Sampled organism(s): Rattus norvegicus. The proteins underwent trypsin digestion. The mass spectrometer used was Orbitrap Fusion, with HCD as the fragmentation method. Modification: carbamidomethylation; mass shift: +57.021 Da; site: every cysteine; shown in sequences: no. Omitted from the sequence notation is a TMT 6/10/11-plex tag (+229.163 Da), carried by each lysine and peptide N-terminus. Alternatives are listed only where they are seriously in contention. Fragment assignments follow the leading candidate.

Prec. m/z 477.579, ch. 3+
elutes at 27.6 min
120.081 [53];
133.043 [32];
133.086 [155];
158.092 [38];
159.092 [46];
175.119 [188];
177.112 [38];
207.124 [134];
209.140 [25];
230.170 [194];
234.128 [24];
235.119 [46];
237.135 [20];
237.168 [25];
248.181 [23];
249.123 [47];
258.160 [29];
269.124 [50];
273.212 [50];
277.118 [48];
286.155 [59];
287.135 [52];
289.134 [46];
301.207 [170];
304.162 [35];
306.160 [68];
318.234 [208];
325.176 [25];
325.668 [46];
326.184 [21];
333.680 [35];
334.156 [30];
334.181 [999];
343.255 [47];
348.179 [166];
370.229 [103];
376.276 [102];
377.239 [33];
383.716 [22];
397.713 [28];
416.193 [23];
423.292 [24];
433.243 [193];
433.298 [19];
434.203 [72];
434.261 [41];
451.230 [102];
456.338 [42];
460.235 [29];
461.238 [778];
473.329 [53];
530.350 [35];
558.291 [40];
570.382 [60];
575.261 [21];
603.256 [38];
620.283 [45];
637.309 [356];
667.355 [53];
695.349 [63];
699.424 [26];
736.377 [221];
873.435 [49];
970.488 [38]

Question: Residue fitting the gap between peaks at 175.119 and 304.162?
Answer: The separation is 129.043, consistent with glutamate (E) at residue mass 129.043.

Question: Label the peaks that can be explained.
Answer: {"175.119": "y1", "304.162": "y2", "451.230": "y3", "637.309": "y4", "736.377": "y5", "873.435": "y6", "970.488": "y7", "301.207": "b1", "461.238": "b2", "558.291": "b3", "695.349": "b4", "348.179": "b4^2", "397.713": "b5^2", "158.092": "y1-NH3", "287.135": "y2-NH3", "434.203": "y3-NH3", "620.283": "y4-NH3", "273.212": "a1", "433.243": "a2", "667.355": "a4", "207.124": "PH-CO internal", "209.140": "HV-CO internal", "235.119": "PH internal", "237.135": "HV internal", "249.123": "FE-CO internal", "258.160": "VW-CO internal", "277.118": "FE internal", "286.155": "VW internal", "306.160": "WF-CO internal", "334.156": "WF internal", "120.081": "Imm-F", "133.043": "Imm-C(cam)", "159.092": "Imm-W", "230.170": "tag ion"}

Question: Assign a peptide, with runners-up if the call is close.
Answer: ACPHVWFER [0.99]

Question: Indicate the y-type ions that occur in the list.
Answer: y1, y2, y3, y4, y5, y6 and y7.

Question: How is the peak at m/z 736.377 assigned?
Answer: The ion at m/z 736.377 is y5, corresponding to the last 5 residues (VWFER), charge 1+.